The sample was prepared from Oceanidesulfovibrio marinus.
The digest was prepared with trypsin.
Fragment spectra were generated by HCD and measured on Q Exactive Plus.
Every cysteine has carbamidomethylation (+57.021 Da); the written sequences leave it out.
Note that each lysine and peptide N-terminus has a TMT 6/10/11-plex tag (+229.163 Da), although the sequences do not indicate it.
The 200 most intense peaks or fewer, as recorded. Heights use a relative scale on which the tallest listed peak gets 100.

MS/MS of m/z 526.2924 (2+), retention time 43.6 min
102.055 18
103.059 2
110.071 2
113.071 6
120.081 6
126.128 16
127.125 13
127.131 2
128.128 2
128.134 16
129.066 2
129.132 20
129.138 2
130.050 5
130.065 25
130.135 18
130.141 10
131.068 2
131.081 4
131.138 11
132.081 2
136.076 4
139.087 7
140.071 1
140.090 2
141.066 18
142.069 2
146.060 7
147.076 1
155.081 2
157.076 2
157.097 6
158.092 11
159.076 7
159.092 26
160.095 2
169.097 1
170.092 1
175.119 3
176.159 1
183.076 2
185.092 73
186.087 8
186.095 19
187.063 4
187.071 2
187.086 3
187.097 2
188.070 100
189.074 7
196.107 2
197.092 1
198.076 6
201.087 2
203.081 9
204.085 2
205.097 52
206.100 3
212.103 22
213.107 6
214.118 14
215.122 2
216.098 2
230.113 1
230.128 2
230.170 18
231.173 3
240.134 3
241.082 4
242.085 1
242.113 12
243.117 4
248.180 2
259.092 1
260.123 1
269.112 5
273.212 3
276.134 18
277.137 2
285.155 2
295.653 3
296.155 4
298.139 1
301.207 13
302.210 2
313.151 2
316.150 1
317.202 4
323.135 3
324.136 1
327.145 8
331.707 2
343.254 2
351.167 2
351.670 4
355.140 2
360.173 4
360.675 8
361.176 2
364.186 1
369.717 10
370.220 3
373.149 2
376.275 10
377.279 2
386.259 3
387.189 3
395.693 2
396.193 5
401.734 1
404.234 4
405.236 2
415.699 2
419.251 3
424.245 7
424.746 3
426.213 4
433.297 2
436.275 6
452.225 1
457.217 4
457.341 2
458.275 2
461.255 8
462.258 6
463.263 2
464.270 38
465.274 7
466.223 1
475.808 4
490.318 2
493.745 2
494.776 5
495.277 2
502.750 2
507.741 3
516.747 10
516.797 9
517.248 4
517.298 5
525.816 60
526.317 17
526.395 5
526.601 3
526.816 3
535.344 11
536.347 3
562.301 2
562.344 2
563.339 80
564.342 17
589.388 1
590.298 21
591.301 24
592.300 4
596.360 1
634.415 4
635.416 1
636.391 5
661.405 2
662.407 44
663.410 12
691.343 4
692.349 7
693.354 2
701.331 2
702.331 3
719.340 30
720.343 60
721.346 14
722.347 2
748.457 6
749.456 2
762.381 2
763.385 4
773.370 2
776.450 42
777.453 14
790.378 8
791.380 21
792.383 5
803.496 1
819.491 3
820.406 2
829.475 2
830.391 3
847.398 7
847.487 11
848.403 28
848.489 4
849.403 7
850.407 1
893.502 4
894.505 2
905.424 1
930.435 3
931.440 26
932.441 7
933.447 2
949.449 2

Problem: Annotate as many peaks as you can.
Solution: 205.097 y1, 276.134 y2, 301.207 b1, 464.270 b2, 563.339 b3, 662.407 b4, 776.450 b5, 847.487 b6, 187.086 y1-H2O, 373.149 y3-NH3, 829.475 b6-H2O, 273.212 a1, 436.275 a2, 535.344 a3, 634.415 a4, 748.457 a5, 819.491 a6, 285.155 int. VNA, 136.076 imm Y, 159.092 imm W, 230.170 tag ion, 126.128 reporter ion, 127.125 reporter ion, 127.131 reporter ion, 128.128 reporter ion, 128.134 reporter ion, 129.132 reporter ion, 129.138 reporter ion, 130.135 reporter ion, 130.141 reporter ion, 131.138 reporter ion, 160.095 imm W 13C, 206.100 y1 13C, 231.173 tag ion 13C, 277.137 y2 13C, 302.210 b1 13C, 465.274 b2 13C, 536.347 a3 13C, 564.342 b3 13C, 635.416 a4 13C, 663.410 b4 13C, 749.456 a5 13C, 777.453 b5 13C, 848.489 b6 13C

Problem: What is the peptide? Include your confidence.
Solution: AYVVNAW [0.98]